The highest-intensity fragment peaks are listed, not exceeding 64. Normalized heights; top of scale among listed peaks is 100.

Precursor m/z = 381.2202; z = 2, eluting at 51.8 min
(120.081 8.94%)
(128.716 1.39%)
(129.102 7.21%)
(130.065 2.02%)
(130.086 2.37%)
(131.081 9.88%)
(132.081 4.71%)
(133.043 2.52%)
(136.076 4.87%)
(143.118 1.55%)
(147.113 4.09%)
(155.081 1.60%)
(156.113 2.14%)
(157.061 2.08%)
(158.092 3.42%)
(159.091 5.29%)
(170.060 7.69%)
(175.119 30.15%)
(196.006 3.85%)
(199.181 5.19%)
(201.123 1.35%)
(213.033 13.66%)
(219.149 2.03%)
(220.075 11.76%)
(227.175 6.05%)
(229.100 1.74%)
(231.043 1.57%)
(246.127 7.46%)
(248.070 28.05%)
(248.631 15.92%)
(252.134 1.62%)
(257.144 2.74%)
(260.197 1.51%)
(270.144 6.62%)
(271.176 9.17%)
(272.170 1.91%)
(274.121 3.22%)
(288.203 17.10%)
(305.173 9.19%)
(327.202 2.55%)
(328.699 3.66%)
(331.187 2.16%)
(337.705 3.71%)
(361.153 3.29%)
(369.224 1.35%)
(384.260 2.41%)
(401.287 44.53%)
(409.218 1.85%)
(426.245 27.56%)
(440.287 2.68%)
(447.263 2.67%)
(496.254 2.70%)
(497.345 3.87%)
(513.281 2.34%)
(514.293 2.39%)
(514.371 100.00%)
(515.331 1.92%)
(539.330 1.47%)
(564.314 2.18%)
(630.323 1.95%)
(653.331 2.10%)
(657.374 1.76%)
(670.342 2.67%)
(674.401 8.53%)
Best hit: AAMSLLR
Assignment confidence: leaning
Runners-up: MSAALLR, doubtful
Measured neutral mass: 760.426 Da
Interpreted peaks under the best match:
401.287: y(3)
175.119: y(1)
288.203: y(2)
271.176: y(2)-NH3
246.127: a(3)
158.092: y(1)-NH3
361.153: b(4)
274.121: b(3)
384.260: y(3)-NH3

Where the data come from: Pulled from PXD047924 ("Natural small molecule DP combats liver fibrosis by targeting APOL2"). The sample analysed here came from Homo sapiens. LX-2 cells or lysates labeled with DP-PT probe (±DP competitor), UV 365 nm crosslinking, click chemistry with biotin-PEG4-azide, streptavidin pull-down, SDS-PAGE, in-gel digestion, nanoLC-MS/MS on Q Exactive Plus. The sample: strain: LX-2; material: hepatic stellate cell lysate (in vitro labeling); comparison: 10 µM DP-PT probe versus 10 µM DP-PT probe plus 50 µM DP. For digestion, trypsin was used. The fragments were produced by HCD.